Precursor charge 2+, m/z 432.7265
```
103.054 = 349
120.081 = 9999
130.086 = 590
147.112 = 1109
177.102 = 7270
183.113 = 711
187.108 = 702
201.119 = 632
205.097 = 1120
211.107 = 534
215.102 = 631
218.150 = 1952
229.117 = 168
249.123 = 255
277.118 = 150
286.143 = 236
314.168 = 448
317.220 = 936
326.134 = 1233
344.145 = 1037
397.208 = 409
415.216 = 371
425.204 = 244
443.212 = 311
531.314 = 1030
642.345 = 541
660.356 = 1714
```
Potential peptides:
- GFEVDVAK | secure
Mods: none | Monoisotopic mass: 863.4389 Da | Share of listed intensity explained: 91% | Cleavages seen: 5 of 7 | Source protein: Major cell-binding factor (peb1A, Q0P9X8) | Measured neutral mass: 863.438 Da | Stretches of unproven order: G1-F2, V4-D5
Peaks accounted for:
- F immonium, 120.08
- y1-NH3, 130.09
- y1, 147.11
- a2, 177.10
- int(VD-CO), 187.11
- b2, 205.10
- int(EV-H2O), 211.11
- int(VD), 215.10
- y2, 218.15
- int(EV), 229.12
- int(FE-CO), 249.12
- int(FE), 277.12
- y3, 317.22
- int(EVD-H2O), 326.13
- int(EVD), 344.15
- y4-NH3, 415.22
- int(EVDV), 443.21
- y5, 531.31
- y6-H2O, 642.35
- y6, 660.36

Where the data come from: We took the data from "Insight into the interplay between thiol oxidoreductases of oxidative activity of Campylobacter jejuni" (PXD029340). Biological source: Campylobacter jejuni subsp. jejuni 81116. Sample conditions: strain: 81116; genome: CP000814; material: cells; extract: periplasmic proteins (osmotic shock, TCA precipitation); medium: BHI with 5% fetal bovine serum; time: 16-18 h; setting: microaerobic, 37 °C. The protein sample was treated with trypsin for digestion. The data come from Q Exactive.